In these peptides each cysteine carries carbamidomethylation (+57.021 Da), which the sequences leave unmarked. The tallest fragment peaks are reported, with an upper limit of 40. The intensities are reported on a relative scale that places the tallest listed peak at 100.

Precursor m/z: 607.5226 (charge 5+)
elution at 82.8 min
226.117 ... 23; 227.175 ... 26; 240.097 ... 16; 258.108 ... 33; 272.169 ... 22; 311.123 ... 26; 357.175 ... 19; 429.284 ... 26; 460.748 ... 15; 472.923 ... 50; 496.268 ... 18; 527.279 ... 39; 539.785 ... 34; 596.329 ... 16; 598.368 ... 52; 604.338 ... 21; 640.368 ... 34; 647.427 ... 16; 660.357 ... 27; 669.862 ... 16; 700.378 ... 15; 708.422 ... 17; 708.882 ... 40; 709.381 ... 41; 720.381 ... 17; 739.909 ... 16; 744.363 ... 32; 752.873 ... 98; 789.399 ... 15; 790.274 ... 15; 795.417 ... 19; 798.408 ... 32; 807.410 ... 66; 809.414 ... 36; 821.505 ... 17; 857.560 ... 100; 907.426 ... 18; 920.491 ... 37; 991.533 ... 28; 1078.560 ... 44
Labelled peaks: {"int PGA": 226.117, "int ADA": 258.108, "int VADA": 357.175, "y8²⁺": 460.748, "y14³⁺": 472.923, "y9²⁺": 496.268, "b5": 527.279, "y10²⁺": 539.785, "y11²⁺": 596.329, "b6": 640.368, "y13²⁺": 660.357, "y14-NH3²⁺": 700.378, "y14²⁺": 708.882, "y14²⁺ iso1": 709.381, "y6": 720.381, "b15-NH3²⁺": 744.363, "b15²⁺": 752.873, "y7-H2O": 789.399, "y7": 807.410, "b16²⁺": 809.414, "y8": 920.491, "y9": 991.533, "y10": 1078.560}
Proposed peptide: (ac)-KVADALANAAGHLDDLPGALSALSDLHAHK [35%]
Neutral mass: 3032.577 Da

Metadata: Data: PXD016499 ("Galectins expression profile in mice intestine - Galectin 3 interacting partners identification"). Sample: Mus musculus. Conditions of this sample: strain: C57BL/6; material: jejunum enterocytes. Protease used: trypsin. Fragmentation was done with HCD.